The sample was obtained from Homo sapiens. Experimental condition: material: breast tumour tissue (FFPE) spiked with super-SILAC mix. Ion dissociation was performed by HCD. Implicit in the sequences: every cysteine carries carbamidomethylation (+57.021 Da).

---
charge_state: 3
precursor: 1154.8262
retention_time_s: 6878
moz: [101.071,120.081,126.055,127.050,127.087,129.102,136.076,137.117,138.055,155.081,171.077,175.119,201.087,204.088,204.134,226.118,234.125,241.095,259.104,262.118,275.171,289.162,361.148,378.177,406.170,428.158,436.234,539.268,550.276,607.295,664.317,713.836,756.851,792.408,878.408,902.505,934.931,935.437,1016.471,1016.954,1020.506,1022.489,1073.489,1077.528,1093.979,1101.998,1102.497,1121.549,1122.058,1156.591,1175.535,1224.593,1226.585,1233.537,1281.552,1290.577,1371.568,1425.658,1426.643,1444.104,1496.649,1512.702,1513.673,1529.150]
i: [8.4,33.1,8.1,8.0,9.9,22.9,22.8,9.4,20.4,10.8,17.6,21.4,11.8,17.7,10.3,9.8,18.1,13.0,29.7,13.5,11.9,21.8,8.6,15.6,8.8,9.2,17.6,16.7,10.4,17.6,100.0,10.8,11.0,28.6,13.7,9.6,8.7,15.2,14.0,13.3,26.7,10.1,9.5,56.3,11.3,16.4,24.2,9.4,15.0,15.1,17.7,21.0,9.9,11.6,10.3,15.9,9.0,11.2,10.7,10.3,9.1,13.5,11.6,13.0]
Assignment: GSNFGGGGSYNDFGNYNNQSSNFGPMKGGNFGGR
How sure: 99%
Chemical formula: C147H204N46O51S
Mass error: +1.8 ppm
Matched intensity: 67%
Bond coverage: 20 of 33
Stretches of unproven order: G1-N3, G5-S9, Y10-D12, N17-Q19, S21-N22, P25-M26
Ion assignments:
  175.12 y1
  289.16 y3
  436.23 y4
  550.28 y5
  607.30 y6
  664.32 y7
  792.41 y8
  1020.51 y10
  1077.53 y11
  539.27 y11++
  1224.59 y12
  1425.66 y14
  1512.70 y15
  756.85 y15++
  934.93 y18++
  1016.47 y19++
  1073.49 y20++
  1102.00 y21++
  1175.54 y22++
  1371.57 y25++
  1529.15 y30++
  259.10 b3
  406.17 b4
  1281.55 y24-NH3++
  127.05 b2-H2O
  241.10 b3-H2O
  378.18 a4
  127.09 internal GP-CO
  155.08 internal GP
  234.13 internal NF-CO
  262.12 internal NF
  101.07 imm Q
  120.08 imm F
  136.08 imm Y
  935.44 y18++ isotope
  1102.50 y21++ isotope